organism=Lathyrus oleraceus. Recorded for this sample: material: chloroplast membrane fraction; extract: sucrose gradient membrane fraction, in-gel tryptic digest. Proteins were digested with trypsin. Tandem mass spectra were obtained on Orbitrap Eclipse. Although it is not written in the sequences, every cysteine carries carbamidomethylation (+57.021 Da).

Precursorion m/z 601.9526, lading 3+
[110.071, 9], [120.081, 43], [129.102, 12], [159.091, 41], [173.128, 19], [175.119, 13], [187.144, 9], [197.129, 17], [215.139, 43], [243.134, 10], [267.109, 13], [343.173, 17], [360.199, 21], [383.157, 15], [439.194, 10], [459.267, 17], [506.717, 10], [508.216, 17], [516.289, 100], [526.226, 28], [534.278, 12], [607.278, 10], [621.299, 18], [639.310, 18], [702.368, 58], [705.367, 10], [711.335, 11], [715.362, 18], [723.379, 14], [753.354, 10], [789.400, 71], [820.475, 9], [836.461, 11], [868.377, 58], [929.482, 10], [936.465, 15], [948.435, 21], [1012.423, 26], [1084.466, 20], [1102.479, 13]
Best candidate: HETASINDFSWGVANR
Match confidence: 0.99
Other contenders: -
Modifications: none
Formula: C78H114N24O26
Theoretical neutral mass: 1802.8336 Da
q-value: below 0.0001
Measured neutral mass: 1802.836 Da
Order not fixed by the main ion series: H1-E2, T3-A4, A14-N15
Marked peaks:
[110.071, 9] "imm. H", [120.081, 43] "imm. F", [129.102, 12] "?", [159.091, 41] "imm. W", [173.128, 19] "?", [175.119, 13] "y1", [187.144, 9] "?", [197.129, 17] "?", [215.139, 43] "?", [243.134, 10] "?", [267.109, 13] "b2", [343.173, 17] "y3-17", [360.199, 21] "y3", [383.157, 15] "?", [439.194, 10] "b4", [459.267, 17] "y4", [506.717, 10] "?", [508.216, 17] "b5-18", [516.289, 100] "y5", [526.226, 28] "b5", [534.278, 12] "?", [607.278, 10] "?", [621.299, 18] "b6-18", [639.310, 18] "b6", [702.368, 58] "y6", [705.367, 10] "?", [711.335, 11] "?", [715.362, 18] "?", [723.379, 14] "?", [753.354, 10] "b7", [789.400, 71] "y7", [820.475, 9] "?", [836.461, 11] "?", [868.377, 58] "b8", [929.482, 10] "?", [936.465, 15] "y8", [948.435, 21] "?", [1012.423, 26] "?", [1084.466, 20] "b10-18", [1102.479, 13] "b10"